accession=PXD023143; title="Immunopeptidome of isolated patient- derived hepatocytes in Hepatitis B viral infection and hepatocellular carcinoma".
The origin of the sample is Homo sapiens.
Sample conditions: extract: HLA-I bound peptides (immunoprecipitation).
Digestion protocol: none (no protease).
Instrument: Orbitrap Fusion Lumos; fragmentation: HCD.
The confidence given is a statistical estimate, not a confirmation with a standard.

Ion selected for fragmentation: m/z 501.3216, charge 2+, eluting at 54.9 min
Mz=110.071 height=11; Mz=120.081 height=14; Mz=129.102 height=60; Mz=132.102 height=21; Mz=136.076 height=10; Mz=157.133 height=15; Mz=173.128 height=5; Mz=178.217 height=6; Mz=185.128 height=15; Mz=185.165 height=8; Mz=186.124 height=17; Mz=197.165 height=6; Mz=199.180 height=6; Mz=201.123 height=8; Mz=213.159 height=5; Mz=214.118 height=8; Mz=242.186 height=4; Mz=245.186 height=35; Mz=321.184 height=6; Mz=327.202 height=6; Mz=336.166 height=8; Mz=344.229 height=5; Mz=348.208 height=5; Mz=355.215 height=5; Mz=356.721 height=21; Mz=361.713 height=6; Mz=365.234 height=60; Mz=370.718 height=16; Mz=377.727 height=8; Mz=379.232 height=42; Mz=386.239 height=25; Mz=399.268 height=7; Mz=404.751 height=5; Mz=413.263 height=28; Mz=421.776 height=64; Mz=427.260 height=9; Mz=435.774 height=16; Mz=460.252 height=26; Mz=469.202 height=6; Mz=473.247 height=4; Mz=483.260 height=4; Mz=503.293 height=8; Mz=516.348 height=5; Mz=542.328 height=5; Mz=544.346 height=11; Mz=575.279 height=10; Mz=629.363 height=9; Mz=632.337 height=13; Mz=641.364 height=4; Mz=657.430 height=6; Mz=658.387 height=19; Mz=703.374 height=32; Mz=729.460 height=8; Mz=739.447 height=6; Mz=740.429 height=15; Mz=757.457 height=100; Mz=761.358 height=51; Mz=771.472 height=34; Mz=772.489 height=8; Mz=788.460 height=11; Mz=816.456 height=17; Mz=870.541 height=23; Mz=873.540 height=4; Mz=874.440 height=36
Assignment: KSKSINVLI (98%)
Formula: C45H84N12O13; Theoretical neutral mass: 1000.6281 Da; Error: +0.6 ppm; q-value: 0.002; From protein: Multimerin-1 (MMRN1, Q13201); Location: 379-387; Species: Homo sapiens; Precursor neutral mass: 1000.629 Da; Order not shown by the fragments: S2-K3, S4-I5
Interpreted peaks: y1 (132.102), y2 (245.186), b6-NH3(2+) (321.184), b3-NH3 (327.202), b3 (344.229), b7-NH3(2+) (370.718), b7(2+) (379.232), b8-NH3(2+) (427.260), b8(2+) (435.774), a5 (516.348), b5 (544.346), b6-NH3 (641.364), b6 (658.387), a7 (729.460), b7-H2O (739.447), b7-NH3 (740.429), b7 (757.457), b8 (870.541), y8 (873.540)